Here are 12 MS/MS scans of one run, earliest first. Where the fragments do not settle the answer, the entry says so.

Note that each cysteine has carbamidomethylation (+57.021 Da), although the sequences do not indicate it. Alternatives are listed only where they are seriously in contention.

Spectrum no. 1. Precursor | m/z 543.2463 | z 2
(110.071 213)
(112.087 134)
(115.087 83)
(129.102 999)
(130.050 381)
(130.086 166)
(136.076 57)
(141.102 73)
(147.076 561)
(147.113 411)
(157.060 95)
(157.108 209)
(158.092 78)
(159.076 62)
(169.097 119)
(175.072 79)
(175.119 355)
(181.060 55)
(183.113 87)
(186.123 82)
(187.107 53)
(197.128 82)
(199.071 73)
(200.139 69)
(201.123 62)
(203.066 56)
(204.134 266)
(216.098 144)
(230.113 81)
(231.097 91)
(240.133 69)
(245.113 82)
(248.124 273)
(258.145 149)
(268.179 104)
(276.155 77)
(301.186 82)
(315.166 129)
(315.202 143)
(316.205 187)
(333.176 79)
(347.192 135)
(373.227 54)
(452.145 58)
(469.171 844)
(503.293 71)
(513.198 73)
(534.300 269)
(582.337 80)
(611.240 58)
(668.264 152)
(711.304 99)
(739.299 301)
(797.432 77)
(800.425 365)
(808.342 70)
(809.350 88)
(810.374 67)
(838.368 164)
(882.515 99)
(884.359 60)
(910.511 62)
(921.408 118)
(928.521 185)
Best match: unknown

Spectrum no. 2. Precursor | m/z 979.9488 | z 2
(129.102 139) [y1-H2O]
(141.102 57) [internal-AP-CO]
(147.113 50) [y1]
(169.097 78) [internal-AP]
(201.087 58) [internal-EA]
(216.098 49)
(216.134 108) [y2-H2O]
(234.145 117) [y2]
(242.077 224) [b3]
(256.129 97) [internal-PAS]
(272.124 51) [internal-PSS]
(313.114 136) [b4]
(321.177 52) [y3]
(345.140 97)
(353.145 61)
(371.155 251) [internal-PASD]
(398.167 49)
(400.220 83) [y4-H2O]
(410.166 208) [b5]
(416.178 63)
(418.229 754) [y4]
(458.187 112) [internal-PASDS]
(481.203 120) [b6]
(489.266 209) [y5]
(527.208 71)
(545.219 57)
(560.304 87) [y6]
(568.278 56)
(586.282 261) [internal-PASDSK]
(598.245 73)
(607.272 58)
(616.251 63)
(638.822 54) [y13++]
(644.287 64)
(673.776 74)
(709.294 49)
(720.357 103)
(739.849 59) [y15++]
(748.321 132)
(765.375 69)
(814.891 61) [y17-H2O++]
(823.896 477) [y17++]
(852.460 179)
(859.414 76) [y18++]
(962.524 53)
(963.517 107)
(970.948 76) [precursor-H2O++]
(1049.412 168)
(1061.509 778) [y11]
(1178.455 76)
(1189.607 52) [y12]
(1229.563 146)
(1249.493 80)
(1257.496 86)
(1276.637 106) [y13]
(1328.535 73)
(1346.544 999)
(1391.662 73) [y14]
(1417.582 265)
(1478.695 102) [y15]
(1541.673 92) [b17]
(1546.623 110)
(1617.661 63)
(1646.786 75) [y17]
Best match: SD(-18.01)GAPASDSKPSSTEAAPSSK, 55%; alternatively S(-18.01)DGAPASDSKPSSTEAAPSSK, 35%
Same sequence; the site is what is uncertain.

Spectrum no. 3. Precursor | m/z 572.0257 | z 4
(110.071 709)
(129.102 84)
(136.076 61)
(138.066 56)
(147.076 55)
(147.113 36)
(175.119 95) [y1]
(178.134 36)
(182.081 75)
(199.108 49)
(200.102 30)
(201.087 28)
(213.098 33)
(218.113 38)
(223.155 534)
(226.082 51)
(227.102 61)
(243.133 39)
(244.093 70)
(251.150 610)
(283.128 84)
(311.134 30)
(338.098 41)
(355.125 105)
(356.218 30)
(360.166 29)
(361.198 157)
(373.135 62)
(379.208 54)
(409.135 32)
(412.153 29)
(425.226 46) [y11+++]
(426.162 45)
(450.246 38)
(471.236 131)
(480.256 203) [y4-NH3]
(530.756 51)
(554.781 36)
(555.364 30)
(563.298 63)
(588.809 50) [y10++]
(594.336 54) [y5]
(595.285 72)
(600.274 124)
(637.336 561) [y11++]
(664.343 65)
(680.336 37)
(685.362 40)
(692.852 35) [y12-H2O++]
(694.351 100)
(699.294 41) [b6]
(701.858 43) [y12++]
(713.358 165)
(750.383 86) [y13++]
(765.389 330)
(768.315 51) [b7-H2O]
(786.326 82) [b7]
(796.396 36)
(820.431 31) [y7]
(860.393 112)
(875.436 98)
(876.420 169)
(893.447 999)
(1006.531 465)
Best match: KNEPDDSPEPAERPEPPQPR, 90%

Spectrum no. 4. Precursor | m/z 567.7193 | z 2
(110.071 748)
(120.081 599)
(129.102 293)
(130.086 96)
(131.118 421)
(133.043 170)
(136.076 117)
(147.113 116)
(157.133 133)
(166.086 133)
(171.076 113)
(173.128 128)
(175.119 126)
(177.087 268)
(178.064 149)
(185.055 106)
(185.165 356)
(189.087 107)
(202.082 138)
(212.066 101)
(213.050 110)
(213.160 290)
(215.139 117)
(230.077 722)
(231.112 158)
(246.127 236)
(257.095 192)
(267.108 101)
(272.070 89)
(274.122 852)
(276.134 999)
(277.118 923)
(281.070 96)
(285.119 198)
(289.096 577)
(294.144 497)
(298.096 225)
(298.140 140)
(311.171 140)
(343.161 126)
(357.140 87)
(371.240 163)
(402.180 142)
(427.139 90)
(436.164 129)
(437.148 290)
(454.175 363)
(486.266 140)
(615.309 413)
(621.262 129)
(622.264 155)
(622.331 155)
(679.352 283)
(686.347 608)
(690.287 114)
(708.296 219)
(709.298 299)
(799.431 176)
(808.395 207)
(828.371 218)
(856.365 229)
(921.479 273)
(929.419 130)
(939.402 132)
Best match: no peptide assigned

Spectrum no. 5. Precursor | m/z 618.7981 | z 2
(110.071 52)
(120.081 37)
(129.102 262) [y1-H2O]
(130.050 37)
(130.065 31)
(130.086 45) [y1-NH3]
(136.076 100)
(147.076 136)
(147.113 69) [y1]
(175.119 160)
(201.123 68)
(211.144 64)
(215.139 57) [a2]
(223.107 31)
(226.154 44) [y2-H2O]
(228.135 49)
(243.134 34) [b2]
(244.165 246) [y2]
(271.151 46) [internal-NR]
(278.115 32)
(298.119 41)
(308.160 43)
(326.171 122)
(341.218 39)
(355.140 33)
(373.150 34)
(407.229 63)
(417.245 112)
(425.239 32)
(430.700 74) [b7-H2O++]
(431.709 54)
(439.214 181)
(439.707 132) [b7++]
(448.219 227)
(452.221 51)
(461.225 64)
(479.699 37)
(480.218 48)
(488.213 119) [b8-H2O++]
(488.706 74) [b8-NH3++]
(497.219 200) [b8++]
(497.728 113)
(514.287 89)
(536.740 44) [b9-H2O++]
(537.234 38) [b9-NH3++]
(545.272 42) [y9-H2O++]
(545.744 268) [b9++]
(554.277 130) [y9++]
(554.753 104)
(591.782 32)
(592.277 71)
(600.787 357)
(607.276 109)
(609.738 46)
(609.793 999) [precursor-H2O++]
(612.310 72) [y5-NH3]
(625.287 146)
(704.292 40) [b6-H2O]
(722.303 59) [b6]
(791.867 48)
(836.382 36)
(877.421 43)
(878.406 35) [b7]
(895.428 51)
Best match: EIDLVNRDPK + a calcium ion in place of two protons (+37.947 Da) (site open), 90%

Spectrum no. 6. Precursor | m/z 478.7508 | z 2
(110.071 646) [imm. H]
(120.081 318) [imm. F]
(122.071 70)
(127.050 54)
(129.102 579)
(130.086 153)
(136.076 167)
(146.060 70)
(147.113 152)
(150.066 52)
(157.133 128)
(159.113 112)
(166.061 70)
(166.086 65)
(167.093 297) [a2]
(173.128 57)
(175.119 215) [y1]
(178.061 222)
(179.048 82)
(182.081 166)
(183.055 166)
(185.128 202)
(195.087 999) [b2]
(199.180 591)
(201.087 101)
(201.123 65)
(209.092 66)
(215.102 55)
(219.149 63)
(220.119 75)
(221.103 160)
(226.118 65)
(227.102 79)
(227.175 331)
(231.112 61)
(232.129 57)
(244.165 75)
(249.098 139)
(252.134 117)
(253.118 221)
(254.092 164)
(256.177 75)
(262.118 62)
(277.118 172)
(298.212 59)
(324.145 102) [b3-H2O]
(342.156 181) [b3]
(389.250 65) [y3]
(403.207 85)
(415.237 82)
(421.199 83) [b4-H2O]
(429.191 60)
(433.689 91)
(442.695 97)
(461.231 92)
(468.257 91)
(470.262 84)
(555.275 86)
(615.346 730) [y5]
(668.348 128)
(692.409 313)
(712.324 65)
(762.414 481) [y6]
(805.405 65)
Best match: GHFPELTR, 90%

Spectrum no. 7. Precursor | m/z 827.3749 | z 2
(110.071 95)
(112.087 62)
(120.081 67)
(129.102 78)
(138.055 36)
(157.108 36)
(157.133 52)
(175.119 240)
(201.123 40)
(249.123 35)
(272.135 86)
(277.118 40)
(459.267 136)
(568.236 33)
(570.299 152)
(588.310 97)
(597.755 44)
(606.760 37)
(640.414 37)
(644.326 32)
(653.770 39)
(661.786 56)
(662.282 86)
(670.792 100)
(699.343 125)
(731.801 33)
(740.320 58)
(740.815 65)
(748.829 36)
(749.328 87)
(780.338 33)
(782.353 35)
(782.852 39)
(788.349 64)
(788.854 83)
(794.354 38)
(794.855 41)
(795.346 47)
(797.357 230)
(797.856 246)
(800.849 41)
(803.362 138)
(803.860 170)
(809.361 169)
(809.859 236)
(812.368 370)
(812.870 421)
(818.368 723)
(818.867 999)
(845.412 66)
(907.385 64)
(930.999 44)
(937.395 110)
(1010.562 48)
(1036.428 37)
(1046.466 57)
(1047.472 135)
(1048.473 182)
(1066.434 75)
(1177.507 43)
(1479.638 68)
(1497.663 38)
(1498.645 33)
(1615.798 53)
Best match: no confident match

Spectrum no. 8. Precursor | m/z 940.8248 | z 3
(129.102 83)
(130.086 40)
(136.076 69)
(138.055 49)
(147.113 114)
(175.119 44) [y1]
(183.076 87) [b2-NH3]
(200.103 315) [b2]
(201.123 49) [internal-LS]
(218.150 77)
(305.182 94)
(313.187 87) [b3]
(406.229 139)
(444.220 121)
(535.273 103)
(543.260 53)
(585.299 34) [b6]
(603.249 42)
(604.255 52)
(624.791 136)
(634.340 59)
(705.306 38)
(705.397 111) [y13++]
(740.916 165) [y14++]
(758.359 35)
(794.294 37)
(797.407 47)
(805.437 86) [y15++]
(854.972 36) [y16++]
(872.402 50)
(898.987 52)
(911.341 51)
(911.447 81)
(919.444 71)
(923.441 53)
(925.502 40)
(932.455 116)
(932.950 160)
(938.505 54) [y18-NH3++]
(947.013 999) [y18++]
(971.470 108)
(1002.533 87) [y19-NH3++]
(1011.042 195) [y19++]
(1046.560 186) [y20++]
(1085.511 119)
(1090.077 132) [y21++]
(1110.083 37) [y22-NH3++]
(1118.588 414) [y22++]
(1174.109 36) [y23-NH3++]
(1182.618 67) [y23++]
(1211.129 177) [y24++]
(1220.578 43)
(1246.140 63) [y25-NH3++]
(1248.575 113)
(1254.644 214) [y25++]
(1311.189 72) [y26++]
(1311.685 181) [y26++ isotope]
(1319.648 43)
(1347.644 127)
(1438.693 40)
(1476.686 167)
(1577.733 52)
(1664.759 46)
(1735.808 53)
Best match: AQLSGQGSAQPSVEAPATPRPTATQLTR, 99%

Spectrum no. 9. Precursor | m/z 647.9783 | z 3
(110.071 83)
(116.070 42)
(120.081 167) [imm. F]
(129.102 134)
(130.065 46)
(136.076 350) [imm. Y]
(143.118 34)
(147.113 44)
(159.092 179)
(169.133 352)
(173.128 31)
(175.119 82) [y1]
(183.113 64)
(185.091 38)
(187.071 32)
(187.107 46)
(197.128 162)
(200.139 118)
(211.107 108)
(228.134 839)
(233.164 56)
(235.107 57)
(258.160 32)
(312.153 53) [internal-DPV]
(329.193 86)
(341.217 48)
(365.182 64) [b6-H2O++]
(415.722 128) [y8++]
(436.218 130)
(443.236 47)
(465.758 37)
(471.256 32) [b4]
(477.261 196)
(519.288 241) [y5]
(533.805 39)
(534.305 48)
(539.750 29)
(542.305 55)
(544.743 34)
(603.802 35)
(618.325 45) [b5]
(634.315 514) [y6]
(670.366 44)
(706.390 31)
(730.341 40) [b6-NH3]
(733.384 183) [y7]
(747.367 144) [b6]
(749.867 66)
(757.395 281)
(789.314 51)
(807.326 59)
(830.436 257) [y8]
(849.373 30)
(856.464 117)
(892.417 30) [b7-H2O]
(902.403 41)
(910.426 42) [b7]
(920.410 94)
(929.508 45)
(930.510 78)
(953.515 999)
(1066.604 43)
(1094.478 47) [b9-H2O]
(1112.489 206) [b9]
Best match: KIDNFEYSDPVDGSISR, 99%

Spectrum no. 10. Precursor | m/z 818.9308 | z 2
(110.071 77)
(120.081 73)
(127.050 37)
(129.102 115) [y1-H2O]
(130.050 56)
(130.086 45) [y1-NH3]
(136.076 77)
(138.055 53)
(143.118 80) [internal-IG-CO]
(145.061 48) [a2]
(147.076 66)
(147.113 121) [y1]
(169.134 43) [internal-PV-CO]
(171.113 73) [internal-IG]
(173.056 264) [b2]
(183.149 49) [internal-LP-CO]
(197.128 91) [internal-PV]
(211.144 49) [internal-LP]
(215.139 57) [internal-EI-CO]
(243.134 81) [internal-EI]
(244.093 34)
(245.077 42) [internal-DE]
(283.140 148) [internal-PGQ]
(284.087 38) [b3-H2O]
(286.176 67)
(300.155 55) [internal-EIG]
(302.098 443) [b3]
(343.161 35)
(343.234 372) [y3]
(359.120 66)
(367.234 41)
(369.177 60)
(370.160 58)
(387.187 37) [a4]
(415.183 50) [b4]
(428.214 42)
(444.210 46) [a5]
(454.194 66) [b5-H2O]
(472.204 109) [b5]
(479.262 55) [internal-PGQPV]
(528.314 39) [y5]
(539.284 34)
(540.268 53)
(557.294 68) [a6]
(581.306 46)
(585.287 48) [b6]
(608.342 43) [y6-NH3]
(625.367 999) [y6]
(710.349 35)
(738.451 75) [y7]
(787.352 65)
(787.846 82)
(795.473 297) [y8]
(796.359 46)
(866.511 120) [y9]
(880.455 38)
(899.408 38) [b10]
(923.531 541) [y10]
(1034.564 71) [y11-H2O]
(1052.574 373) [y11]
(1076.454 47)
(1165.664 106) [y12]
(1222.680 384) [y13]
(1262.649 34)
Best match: GDEIGLEGAGLPGQPVK, 99%

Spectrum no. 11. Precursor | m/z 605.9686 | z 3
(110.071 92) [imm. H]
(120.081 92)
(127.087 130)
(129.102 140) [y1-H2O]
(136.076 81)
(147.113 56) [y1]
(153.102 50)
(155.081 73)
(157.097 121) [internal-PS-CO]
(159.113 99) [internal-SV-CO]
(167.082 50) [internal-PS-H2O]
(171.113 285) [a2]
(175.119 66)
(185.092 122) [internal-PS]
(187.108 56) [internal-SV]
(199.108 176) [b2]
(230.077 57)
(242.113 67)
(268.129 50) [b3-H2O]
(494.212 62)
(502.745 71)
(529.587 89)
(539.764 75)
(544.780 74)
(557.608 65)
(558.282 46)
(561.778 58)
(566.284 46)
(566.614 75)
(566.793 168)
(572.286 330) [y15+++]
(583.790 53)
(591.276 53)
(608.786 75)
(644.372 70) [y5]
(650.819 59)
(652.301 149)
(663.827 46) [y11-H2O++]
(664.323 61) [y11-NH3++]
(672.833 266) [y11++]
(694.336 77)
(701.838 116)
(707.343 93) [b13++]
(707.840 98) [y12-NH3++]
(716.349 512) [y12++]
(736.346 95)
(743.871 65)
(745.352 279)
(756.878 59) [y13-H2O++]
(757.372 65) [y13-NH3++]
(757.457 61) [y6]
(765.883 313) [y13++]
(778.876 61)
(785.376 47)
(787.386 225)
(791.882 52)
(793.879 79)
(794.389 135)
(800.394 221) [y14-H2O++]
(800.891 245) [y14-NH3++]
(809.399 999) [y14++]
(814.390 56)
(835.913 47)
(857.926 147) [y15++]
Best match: TPSVSPDVTHLLQQQK with a calcium ion in place of two protons (+37.947 Da); the site is not settled, 90%

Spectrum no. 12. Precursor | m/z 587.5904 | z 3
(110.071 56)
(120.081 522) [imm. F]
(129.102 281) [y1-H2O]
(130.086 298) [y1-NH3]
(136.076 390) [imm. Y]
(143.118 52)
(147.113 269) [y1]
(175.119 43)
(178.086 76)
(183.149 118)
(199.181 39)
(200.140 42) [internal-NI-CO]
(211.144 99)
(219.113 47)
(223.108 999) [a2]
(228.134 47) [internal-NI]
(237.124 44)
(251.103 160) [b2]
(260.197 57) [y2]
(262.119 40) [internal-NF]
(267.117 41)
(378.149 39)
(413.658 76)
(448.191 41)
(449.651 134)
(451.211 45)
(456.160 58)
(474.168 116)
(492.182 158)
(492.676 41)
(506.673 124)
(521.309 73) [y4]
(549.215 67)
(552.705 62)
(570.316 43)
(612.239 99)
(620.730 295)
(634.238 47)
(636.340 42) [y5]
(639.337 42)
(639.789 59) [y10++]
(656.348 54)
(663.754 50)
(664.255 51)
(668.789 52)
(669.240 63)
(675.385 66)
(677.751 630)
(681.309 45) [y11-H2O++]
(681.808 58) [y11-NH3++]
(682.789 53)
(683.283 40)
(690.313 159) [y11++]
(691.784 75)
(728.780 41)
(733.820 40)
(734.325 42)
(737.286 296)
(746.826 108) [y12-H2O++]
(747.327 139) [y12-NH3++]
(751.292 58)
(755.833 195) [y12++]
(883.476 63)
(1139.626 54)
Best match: SYMTYVDNIDNFLK + a potassium ion in place of a proton (+37.956 Da) (site open), 90%

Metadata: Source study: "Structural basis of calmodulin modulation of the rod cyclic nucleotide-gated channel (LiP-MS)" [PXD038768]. The sample derives from Bos taurus. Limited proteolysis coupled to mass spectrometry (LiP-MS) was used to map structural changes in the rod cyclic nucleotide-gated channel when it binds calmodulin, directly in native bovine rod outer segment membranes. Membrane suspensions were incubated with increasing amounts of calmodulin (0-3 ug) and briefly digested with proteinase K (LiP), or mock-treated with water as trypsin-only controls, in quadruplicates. Recorded for this sample: material: rod outer segment membranes. Protease used: trypsin. Run on Orbitrap Exploris 480, fragmented with HCD.